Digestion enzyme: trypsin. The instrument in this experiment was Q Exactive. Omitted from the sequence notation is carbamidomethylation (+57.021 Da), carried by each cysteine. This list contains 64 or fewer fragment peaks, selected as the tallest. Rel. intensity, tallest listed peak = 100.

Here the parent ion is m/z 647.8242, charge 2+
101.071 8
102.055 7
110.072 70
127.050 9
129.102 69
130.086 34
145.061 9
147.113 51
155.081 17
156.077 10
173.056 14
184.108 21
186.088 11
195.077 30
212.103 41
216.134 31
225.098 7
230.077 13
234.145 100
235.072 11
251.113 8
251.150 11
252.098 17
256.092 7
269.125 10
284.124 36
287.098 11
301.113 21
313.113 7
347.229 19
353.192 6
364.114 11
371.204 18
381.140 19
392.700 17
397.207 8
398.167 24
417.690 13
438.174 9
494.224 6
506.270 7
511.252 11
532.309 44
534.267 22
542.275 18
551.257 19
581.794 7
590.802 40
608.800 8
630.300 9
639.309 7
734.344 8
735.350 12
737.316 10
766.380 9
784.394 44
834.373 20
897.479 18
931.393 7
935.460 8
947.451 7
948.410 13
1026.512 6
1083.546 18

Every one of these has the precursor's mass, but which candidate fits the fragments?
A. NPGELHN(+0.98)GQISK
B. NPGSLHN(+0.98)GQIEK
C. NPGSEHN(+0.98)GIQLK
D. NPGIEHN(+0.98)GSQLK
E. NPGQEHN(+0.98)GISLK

Chosen: A (NPGELHN(+0.98)GQISK). The number of matched b and y ions is 16 for A, 7 for B, 7 for C, 11 for D and 9 for E.

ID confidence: near certain, 98%
Assignments:
- 101.071: immonium Q
- 102.055: immonium E
- 110.072: immonium H
- 129.102: y1-H2O
- 130.086: y1-NH3
- 145.061: N(+0.98)G-CO internal
- 147.113: y1
- 155.081: PG internal
- 173.056: N(+0.98)G internal
- 184.108: a2
- 186.088: GQ internal
- 195.077: b2-NH3
- 212.103: b2
- 216.134: y2-H2O
- 234.145: y2
- 251.113: b3-H2O
- 251.150: LH internal
- 252.098: b3-NH3
- 269.125: b3
- 284.124: PGE internal
- 301.113: N(+0.98)GQ internal
- 347.229: y3
- 381.140: b4-NH3
- 392.700: y7++
- 397.207: PGEL internal
- 398.167: b4
- 438.174: HN(+0.98)GQ internal
- 494.224: b5-NH3
- 511.252: b5
- 532.309: y5
- 534.267: PGELH internal
- 542.275: y10++
- 581.794: y11-H2O++
- 590.802: y11++
- 630.300: b6-H2O
- 639.309: parent-NH3++
- 766.380: y7-H2O
- 784.394: y7
- 897.479: y8
- 931.393: b9-NH3
- 948.410: b9
- 1026.512: y9
- 1083.546: y10